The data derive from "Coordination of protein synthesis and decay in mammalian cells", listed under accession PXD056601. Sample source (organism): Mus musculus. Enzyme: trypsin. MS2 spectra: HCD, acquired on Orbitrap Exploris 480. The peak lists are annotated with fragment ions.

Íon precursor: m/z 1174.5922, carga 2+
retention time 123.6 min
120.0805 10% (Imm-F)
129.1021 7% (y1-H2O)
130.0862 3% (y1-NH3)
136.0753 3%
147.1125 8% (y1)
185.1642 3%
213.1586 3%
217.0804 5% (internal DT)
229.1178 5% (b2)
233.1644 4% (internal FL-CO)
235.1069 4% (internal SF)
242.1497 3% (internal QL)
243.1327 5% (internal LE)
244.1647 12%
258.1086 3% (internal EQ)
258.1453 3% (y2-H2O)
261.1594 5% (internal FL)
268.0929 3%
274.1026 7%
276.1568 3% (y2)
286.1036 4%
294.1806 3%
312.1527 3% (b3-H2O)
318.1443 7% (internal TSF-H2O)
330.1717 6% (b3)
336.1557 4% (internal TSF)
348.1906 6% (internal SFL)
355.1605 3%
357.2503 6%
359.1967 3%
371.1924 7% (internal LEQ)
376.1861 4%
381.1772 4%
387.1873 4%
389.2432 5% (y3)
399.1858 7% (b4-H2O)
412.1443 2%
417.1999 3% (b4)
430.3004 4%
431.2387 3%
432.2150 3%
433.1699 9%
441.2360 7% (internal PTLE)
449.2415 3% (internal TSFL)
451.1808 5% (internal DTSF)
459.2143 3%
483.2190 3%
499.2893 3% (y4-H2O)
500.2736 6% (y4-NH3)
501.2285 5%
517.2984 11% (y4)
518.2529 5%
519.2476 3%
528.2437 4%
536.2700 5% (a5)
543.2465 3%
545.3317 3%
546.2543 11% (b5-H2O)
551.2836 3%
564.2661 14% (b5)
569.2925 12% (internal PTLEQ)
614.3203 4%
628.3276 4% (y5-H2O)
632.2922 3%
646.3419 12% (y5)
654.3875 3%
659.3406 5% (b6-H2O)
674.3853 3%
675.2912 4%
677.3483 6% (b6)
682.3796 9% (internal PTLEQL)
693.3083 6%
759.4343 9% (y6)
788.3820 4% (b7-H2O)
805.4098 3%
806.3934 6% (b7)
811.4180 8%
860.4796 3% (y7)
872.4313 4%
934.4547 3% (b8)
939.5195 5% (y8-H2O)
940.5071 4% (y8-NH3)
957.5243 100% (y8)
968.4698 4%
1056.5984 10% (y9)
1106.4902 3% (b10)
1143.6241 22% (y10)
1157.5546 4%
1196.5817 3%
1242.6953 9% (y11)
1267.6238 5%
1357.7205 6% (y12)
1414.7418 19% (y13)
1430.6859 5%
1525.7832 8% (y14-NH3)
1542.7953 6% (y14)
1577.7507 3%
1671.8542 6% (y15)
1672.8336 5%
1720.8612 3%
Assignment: LDTSFLEQGDVSVPTLEQLEK [99%]
Modified residues: none; From protein: Mevalonate kinase (Mvk, Q9R008); Residues: 70-90; Species: Mus musculus; Order not fixed by the main ion series: L1-D2